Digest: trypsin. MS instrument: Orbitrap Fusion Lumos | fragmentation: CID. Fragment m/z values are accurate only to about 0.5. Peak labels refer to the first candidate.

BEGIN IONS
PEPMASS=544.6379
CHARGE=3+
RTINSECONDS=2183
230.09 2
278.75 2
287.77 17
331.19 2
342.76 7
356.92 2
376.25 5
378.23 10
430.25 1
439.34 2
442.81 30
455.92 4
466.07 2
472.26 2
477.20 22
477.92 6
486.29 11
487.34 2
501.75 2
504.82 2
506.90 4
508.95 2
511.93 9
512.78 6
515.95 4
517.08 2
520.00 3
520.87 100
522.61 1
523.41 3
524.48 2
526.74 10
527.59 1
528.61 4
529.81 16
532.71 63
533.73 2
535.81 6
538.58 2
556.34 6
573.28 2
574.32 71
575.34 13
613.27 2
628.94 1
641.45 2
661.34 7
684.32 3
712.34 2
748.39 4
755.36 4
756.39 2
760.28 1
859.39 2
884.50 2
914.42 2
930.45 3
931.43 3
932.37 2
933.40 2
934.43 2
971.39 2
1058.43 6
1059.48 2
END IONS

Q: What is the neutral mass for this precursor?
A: (m/z − 1.00728) × 3 = 1630.892 Da.

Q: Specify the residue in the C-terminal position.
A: Lysine, K.

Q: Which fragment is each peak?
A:
| m/z | ion |
|---|---|
| 287.77 | y3(2+) |
| 331.19 | y4(2+) |
| 376.25 | y1 |
| 378.23 | b6(2+) |
| 442.81 | b7(2+) |
| 477.20 | y2 |
| 486.29 | b8(2+) |
| 520.87 | b9-18(2+) |
| 529.81 | b9(2+) |
| 556.34 | y3-18 |
| 574.32 | y3 |
| 575.34 | y3 isotope |
| 661.34 | y4 |
| 684.32 | b5 |
| 748.39 | y5 |
| 755.36 | b6 |
| 756.39 | b6 isotope |
| 884.50 | b7 |
| 930.45 | y7-18 |
| 931.43 | y7-17 |
| 932.37 | y7-17 isotope |
| 971.39 | b8 |
| 1058.43 | b9 |
| 1059.48 | b9 isotope |

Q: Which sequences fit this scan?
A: [TMT6plex]-APSQAAESSPTK[TMT6plex]
Conf.: 0.99

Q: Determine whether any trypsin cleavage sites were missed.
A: None.

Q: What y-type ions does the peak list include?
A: y1, y2, y3, y4 and y5.

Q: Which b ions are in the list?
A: b5, b6, b7, b8 and b9.